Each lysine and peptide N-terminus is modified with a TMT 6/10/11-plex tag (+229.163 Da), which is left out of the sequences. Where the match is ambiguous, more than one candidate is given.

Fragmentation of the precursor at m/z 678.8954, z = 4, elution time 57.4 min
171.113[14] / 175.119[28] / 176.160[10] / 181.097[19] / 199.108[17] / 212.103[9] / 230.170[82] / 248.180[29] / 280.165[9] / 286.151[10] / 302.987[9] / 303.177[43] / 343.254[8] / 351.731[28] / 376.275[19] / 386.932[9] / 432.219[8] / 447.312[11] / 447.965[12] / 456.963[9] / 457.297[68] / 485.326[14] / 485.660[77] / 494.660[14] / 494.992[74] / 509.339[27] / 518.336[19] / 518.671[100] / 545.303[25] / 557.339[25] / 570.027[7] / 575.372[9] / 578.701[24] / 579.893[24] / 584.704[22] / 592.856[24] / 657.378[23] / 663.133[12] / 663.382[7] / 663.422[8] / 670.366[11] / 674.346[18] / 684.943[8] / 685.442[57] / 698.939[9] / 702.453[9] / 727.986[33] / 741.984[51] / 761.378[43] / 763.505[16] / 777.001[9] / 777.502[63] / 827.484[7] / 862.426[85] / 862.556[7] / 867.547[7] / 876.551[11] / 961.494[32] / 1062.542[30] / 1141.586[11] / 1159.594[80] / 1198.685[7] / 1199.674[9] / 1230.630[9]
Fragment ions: 175.119 [y1]; 303.177 [y2]; 432.219 [y3]; 545.303 [y4]; 674.346 [y5]; 761.378 [y6]; 862.426 [y7]; 961.494 [y8]; 1062.542 [y9]; 1159.594 [y10]; 1230.630 [y11]; 702.453 [b2]; 351.731 [b2^2]; 579.893 [b4^2]; 386.932 [b4^3]; 685.442 [b6^2]; 457.297 [b6^3]; 741.984 [b7^2]; 494.992 [b7^3]; 777.502 [b8^2]; 518.671 [b8^3]; 876.551 [b10^2]; 584.704 [b10^3]; 286.151 [y2-17]; 1141.586 [y10-18]; 867.547 [b10-18^2]; 171.113 [int(PT-28)]; 181.097 [int(PT-18)]; 199.108 [int(PT)]; 212.103 [int(PN)]; 230.170 [cleaved tag]
First choice: KDVKPNLAPTVTSELEQR
Confidence: very high, 99%
Close rivals: none found
Monoisotopic mass: 2711.5790 Da
Explained intensity: 68%
Protein match: Cardiomyopathy-associated protein 5 (CMYA5, A0A3Q2HGQ7)
Species: Equus caballus
Observed mass: 2711.552 Da

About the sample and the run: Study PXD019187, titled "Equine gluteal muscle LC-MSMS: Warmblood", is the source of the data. The material is from Equus caballus. Proteolysis: trypsin. Instrument = Q Exactive HF.